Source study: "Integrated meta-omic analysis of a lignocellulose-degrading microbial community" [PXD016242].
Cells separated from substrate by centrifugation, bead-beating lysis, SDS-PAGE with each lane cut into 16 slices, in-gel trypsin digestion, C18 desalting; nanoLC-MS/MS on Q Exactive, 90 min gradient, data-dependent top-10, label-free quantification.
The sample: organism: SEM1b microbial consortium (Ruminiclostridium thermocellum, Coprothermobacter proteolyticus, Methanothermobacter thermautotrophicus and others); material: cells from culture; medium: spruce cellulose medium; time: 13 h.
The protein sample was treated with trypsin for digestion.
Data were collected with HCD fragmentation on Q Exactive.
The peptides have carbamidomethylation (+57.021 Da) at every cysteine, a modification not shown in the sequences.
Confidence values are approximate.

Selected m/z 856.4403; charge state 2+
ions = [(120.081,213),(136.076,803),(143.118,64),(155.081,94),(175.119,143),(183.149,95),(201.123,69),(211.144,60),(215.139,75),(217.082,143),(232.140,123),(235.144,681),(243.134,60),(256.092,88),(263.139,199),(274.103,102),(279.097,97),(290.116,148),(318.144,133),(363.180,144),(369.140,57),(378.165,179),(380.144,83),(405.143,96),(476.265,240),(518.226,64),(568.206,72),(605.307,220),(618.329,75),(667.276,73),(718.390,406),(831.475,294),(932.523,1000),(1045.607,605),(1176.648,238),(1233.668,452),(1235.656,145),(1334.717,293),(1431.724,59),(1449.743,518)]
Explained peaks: y1+ +R at 175.119; y2+ +G at 232.140; y3+ +M at 363.180; y4+ +I at 476.265; y5+ +E at 605.307; y6+ +L at 718.390; y7+ +I at 831.475; y8+ +T at 932.523; y9+ +I at 1045.607; y10+ +M at 1176.648; y11+ +G at 1233.668; y12+ +T at 1334.717; y13+ +D at 1449.743; b2+ +VY at 263.139; b3+ +D at 378.165; b6+ +TGM at 667.276; y13-H2O+ at 1431.724; b5-H2O+ at 518.226; a2+ at 235.144; int. IT at 215.139; int. DT at 217.082; int. LE at 243.134; int. DTG-H2O at 256.092; int. DTG at 274.103; int. YD at 279.097; int. TGM at 290.116; int. YDT at 380.144; int. DTGM at 405.143; imm. Y at 136.076
Top hit: VYDTGMITILEIMGR (firm, 99%)
Modifications: none
Molecular formula: C75H126N18O23S2
Monoisotopic mass: 1710.8685 Da
Share of listed intensity explained: 88%
Bonds covered: 13 of 14
Taxon: Acetivibrio thermocellus
Precursor neutral mass: 1710.866 Da
Order not fixed by the main ion series: V1-Y2